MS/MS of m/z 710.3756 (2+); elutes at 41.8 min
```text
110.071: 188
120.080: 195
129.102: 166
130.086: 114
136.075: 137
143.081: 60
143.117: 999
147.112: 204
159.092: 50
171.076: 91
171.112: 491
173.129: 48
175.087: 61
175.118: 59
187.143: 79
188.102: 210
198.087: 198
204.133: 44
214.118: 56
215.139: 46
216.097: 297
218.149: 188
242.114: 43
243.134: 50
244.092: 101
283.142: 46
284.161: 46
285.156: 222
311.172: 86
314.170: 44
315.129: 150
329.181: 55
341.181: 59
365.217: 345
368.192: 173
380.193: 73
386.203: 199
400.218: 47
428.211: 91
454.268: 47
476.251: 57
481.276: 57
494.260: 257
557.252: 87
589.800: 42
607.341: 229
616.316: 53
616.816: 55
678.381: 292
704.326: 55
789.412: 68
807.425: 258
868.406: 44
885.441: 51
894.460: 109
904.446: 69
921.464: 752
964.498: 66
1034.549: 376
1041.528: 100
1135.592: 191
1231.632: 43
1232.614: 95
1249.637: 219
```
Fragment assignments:
| m/z | ion |
|---|---|
| 147.112 | y1 +K |
| 218.149 | y2 +A |
| 365.217 | y3 +F |
| 494.260 | y4 +E |
| 607.341 | y5 +L |
| 678.381 | y6 +A |
| 807.425 | y7 +E |
| 921.464 | y8 +N |
| 1034.549 | y9 +L |
| 1135.592 | y10 +T |
| 1249.637 | y11 +N |
| 171.112 | b2 +AV |
| 285.156 | b3 +N |
| 386.203 | b4 +T |
| 129.102 | y1-H2O |
| 130.086 | y1-NH3 |
| 476.251 | y4-H2O |
| 789.412 | y7-H2O |
| 904.446 | y8-NH3 |
| 1231.632 | y11-H2O |
| 1232.614 | y11-NH3 |
| 616.316 | y11-H2O++ |
| 616.816 | y11-NH3++ |
| 368.192 | b4-H2O |
| 481.276 | b5-H2O |
| 143.117 | a2 |
| 187.143 | internal TL-CO |
| 188.102 | internal NT-CO |
| 198.087 | internal NT-H2O |
| 214.118 | internal VN |
| 215.139 | internal TL |
| 216.097 | internal NT |
| 243.134 | internal LE |
| 244.092 | internal NE |
| 311.172 | internal NTL-H2O |
| 314.170 | internal EAL |
| 315.129 | internal NEA |
| 329.181 | internal NTL |
| 428.211 | internal LNEA |
| 120.080 | imm F |
Sequences that fit:
#1 AVNTLNEALEFAK 0.99
Modified residues: none
Chemical formula: C63H102N16O21
Theoretical neutral mass: 1418.7405 Da
Precursor error: -2.7 ppm
Explained intensity: 83%
Source protein: Carbamoyl-phosphate synthase [ammonia], mitochondrial (CPS1, P31327)
Protein positions: 1108-1120
Taxon: Homo sapiens
Neutral mass: 1418.737 Da

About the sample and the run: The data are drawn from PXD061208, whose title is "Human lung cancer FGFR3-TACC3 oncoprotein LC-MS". The sample under study is from Homo sapiens. Sample conditions: strain: A549; material: cell lysate immunoprecipitate; genotype: FGFR3 overexpression; extract: anti-FLAG immunoprecipitation. Proteolytic enzyme: trypsin. Which instrument and fragmentation? Orbitrap Exploris 480 and HCD.